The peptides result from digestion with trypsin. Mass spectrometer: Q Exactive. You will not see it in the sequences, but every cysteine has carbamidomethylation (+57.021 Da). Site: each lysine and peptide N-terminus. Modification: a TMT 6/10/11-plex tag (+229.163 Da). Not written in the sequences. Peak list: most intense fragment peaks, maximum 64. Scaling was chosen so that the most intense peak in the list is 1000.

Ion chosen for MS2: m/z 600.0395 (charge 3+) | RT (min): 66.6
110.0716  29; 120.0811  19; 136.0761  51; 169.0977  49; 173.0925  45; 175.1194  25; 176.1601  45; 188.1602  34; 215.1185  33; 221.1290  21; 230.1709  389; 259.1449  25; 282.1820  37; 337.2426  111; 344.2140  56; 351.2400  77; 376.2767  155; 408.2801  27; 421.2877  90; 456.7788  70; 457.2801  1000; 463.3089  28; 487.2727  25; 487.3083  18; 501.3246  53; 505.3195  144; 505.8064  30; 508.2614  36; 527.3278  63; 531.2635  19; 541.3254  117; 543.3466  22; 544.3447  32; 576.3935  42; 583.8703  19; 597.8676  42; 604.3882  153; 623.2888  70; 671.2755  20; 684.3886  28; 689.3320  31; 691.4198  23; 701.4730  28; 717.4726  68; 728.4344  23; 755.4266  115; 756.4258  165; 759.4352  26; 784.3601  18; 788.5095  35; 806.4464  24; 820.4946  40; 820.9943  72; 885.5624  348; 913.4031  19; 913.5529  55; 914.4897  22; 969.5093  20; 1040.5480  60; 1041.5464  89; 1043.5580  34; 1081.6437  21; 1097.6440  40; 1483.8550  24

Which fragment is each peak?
{"y1": 376.2767, "y2": 505.3195, "y3": 604.3882, "y4": 717.4726, "y5": 788.5095, "y6": 885.5624, "y8": 1097.6440, "b1": 344.2140, "b2": 701.4730, "b2^2": 351.2400, "b4": 913.5529, "b4^2": 457.2801, "b5^2": 505.8064, "b6": 1081.6437, "b6^2": 541.3254, "b7^2": 597.8676, "y2-18": 487.3083, "int PA": 169.0977, "int PAI": 282.1820, "tag ion": 230.1709}

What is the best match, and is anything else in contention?
NKPDPAIVEK
Estimated confidence: 0.99
Alternative assignments: none found

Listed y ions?
y1, y2, y3, y4, y5, y6 and y8.

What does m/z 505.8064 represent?
m/z: 505.8064 | Ion: b5^2 | Description: the first 5 residues (NKPDP), charge 2+

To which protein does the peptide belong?
Ribonucleoside-diphosphate reductase small chain 1 (RNR2, P09938), residues 289 to 298.

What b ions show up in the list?
b1, b2, b4, b5, b6 and b7.